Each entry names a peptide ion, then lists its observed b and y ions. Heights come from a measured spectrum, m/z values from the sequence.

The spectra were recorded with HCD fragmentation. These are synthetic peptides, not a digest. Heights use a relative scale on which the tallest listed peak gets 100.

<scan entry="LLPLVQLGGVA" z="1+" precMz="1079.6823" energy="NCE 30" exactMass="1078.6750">
<mzs>227.175 324.228 416.250 437.312 536.381 544.309 643.377 664.439 777.523 834.545 853.514 891.566 990.635</mzs>
<intensities>21 56 9 54 60 26 11 100 44 12 74 32 19</intensities>
<ann>"b2" "b3" "y5" "b4" "b5" "y6" "y7" "b6" "b7" "b8" "y9" "b9" "b10"</ann>
</scan>

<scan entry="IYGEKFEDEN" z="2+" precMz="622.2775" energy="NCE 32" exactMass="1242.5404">
<mzs>133.061 277.155 334.176 781.336 867.425 967.400 982.452 1130.464</mzs>
<intensities>59 31 8 16 8 100 16 26</intensities>
<ann>"y1" "b2" "b3" "y6" "b7" "y8" "b8" "y9"</ann>
</scan>

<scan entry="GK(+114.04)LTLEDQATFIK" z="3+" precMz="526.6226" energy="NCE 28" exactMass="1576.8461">
<mzs>147.113 254.660 257.653 260.197 290.179 300.167 314.195 354.208 378.716 407.265 411.721 413.251 436.230 476.243 500.259 508.313 514.298 532.785 535.777 579.350 583.309 586.301 627.382 639.851 659.836 707.409 756.425 822.436 871.452 951.478 999.511 1064.562 1318.664</mzs>
<intensities>29 2 5 19 1 20 5 5 8 25 9 32 11 4 4 61 47 7 2 100 2 2 55 2 1 30 24 61 9 24 3 5 2</intensities>
<ann>"y1" "y4++" "b4++" "y2" "y5++" "b2" "b5++" "y6++" "b6++" "y3" "y7++" "b3" "b7++" "y8++" "b8++" "y4" "b4" "y9++" "b9++" "y5" "y10++" "b10++" "b5" "y11++" "b11++" "y6" "b6" "y7" "b7" "y8" "b8" "y9" "b11"</ann>
</scan>

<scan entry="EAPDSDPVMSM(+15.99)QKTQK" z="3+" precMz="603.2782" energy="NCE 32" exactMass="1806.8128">
<mzs>147.113 201.087 275.171 376.219 433.724 499.244 504.314 597.305 632.373 654.818 698.334 755.847 779.408 804.374 866.440 997.481 1096.549 1193.602</mzs>
<intensities>17 12 4 17 13 15 4 100 8 13 46 49 8 36 32 35 4 17</intensities>
<ann>"y1" "b2" "y2" "y3" "y7++" "y8++" "y4" "y10++" "y5" "y11++" "y12++" "y13++" "y6" "y14++" "y7" "y8" "y9" "y10"</ann>
</scan>

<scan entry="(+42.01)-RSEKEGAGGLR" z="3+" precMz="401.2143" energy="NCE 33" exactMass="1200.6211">
<mzs>175.119 199.119 237.145 286.151 288.203 336.669 345.224 365.180 402.246 415.194 473.283 530.305 543.289 659.347 672.331</mzs>
<intensities>47 26 4 16 4 31 17 10 100 52 46 95 42 24 3</intensities>
<ann>"y1" "b1" "y5++" "b2" "y2" "b5++" "y3" "b6++" "y4" "b3" "y5" "y6" "b4" "y7" "b5"</ann>
</scan>

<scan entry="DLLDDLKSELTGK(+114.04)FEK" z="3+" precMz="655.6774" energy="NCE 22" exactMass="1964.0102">
<mzs>147.113 229.118 276.155 342.202 361.695 412.219 423.224 457.229 468.761 515.259 571.801 576.798 622.324 640.846 665.362 685.340 697.388 722.383 754.901 771.904 812.415 823.431 868.957 909.960 936.515 1029.510 1142.594</mzs>
<intensities>3 40 1 12 2 7 2 4 4 3 4 1 3 3 2 2 6 13 10 1 65 13 100 4 3 8 4</intensities>
<ann>"y1" "b2" "y2" "b3" "y5++" "y6++" "y3" "b4" "y7++" "b9++" "b10++" "y9++" "b11++" "y10++" "y4" "b6" "y11++" "y5" "y12++" "b13++" "y13++" "y6" "y14++" "b15++" "y7" "b9" "b10"</ann>
</scan>

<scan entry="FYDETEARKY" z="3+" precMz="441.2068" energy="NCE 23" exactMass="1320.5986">
<mzs>269.161 311.139 384.206 448.727 506.241 537.314 587.772 666.357 767.405 896.447</mzs>
<intensities>2 6 5 8 100 3 76 3 4 1</intensities>
<ann>"y4++" "b2" "y6++" "y7++" "y8++" "y4" "y9++" "y5" "y6" "y7"</ann>
</scan>

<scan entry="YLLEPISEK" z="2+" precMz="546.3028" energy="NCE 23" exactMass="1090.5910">
<mzs>277.155 363.187 390.239 408.229 464.771 519.281 573.324 702.367 815.451 816.450 928.535</mzs>
<intensities>51 1 8 5 1 6 25 20 100 18 8</intensities>
<ann>"b2" "y3" "b3" "y7++" "y8++" "b4" "y5" "y6" "y7" "b7" "y8"</ann>
</scan>

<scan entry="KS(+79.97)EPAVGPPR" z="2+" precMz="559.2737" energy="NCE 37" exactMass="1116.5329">
<mzs>175.119 272.172 296.101 347.206 369.224 426.246 525.314 596.352 693.404 822.447</mzs>
<intensities>16 5 8 6 21 57 19 14 100 25</intensities>
<ann>"y1" "y2" "b2" "y7++" "y3" "y4" "y5" "y6" "y7" "y8"</ann>
</scan>

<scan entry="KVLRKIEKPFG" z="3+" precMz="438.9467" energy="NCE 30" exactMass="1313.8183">
<mzs>223.108 320.160 369.771 434.292 448.255 487.793 497.356 498.340 544.335 546.866 577.298 593.869 867.577</mzs>
<intensities>7 30 1 5 4 4 2 7 55 2 2 100 18</intensities>
<ann>"y2" "y3" "b6++" "b7++" "y4" "y8++" "b4" "b8++" "y9++" "b9++" "y5" "y10++" "b7"</ann>
</scan>